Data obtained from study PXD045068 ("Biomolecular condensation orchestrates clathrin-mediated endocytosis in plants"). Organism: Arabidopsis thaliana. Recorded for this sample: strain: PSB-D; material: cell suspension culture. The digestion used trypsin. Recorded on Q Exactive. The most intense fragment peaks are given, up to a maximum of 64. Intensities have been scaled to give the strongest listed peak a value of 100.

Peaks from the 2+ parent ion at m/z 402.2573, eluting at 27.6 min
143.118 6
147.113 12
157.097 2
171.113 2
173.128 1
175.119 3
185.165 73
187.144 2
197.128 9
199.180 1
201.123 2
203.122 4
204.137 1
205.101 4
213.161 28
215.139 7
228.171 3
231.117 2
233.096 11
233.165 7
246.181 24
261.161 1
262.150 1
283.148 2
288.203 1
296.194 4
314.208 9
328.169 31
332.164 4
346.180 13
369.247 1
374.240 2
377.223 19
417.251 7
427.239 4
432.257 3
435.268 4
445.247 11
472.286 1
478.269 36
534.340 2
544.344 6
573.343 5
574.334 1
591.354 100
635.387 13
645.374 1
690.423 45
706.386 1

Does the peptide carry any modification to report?
No, nothing to report.

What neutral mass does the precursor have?
The value is 802.500 Da, the product of (m/z − 1.00728) and 2.

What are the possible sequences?
#1 IVITMVK [high, 99%]

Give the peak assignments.
| m/z | ion |
|---|---|
| 147.113 | y1 |
| 246.181 | y2 |
| 377.223 | y3 |
| 478.269 | y4 |
| 591.354 | y5 |
| 690.423 | y6 |
| 213.161 | b2 |
| 228.171 | y2-18 |
| 573.343 | y5-18 |
| 185.165 | a2 |
| 187.144 | IT-28 internal |
| 197.128 | IT-18 internal |
| 203.122 | MV-28 internal |
| 205.101 | TM-28 internal |
| 215.139 | IT internal |
| 231.117 | MV internal |
| 233.096 | TM internal |
| 314.208 | VIT internal |
| 328.169 | ITM-18 internal |
| 332.164 | TMV internal |
| 346.180 | ITM internal |
| 445.247 | VITM internal |

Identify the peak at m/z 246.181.
The signal at m/z 246.181 corresponds to y2, namely the last 2 residues (VK), charge 1+.

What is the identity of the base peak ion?
m/z 591.354 is due to y5, that is, the last 5 residues (ITMVK), charge 1+.

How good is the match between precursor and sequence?
The computed m/z is 402.2566; the error is therefore +1.7 ppm.